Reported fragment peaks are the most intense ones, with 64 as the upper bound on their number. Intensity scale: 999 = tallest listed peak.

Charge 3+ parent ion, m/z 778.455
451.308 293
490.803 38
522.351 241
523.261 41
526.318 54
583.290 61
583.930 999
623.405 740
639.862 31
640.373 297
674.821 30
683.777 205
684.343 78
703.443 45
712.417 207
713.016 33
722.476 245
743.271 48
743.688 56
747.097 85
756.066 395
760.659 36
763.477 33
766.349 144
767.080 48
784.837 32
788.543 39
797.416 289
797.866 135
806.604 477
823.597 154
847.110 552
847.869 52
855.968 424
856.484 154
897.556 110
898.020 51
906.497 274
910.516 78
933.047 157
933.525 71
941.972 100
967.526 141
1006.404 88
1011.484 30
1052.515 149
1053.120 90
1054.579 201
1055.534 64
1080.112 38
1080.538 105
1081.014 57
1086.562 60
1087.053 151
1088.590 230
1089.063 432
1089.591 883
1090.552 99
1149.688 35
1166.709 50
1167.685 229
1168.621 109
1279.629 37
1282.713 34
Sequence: [+304.2071]-K[+304.2071]ENADISGSTVTAK[+304.2071] 0.99
PTMs: a TMTpro tag on the N-terminus, a TMTpro tag on K1 and a TMTpro tag on K14
Chemical formula: C82[13C]21H176N20[15N]6O33
Order taken from the database: K1-N3, S7-G8, S9-T10
Ion assignments: y1 at 451.308; y2 at 522.351; y3 at 623.405; y4 at 722.476; y6 at 910.516; y8 at 1054.579; y9 at 1167.685; y10 at 1282.713; b3 2+ at 490.803; b4 2+ at 526.318; b6 2+ at 640.373; b8 2+ at 712.417; b11 2+ at 855.968; b12 2+ at 906.497; y9-H2O at 1149.688; b10-H2O 2+ at 797.416; b13-NH3 2+ at 933.525; b11 2+ isotope at 856.484

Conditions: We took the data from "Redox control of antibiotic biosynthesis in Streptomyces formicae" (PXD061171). The sample was taken from Streptomyces formicae. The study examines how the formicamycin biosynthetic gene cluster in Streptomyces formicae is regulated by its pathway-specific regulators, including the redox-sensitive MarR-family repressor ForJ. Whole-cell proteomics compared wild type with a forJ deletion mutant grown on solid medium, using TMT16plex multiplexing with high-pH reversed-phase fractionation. Enzyme: trypsin. Spectra were recorded on Orbitrap Eclipse using CID fragmentation.